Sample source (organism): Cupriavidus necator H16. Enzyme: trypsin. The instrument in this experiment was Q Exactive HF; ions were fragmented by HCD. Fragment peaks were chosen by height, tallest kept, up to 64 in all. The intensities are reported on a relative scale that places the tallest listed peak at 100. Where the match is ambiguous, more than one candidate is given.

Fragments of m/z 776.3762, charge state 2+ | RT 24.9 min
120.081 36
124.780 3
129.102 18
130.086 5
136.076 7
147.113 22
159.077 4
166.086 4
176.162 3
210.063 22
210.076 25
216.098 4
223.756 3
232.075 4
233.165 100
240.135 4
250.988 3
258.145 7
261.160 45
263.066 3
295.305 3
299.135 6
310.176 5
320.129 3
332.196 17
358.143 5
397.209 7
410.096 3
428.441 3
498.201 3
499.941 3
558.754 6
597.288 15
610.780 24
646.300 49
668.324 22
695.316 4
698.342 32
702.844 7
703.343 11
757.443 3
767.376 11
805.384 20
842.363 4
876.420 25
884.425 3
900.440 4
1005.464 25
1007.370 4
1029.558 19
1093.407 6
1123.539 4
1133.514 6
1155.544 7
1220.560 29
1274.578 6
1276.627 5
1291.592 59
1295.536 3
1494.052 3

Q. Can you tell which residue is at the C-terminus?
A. It is lysine (K).

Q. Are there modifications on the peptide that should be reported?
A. None.

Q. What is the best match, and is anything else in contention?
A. FIASQEAHAAESYK (almost certain)

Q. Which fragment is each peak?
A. 120.081 Imm-F, 129.102 y1-H2O, 130.086 y1-NH3, 136.076 Imm-Y, 147.113 y1, 159.077 int(AS), 216.098 int(SQ), 233.165 a2, 261.160 b2, 310.176 y2, 332.196 b3, 397.209 y3, 558.754 y10-NH3^2+, 597.288 y5, 610.780 y11^2+, 646.300 y12^2+, 668.324 y6, 702.844 y13^2+, 703.343 y13^2+ isotope, 767.376 parent-H2O^2+, 805.384 y7, 876.420 y8, 884.425 b8, 1005.464 y9, 1133.514 y10, 1155.544 b11, 1220.560 y11, 1291.592 y12

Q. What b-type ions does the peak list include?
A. b2, b3, b8 and b11.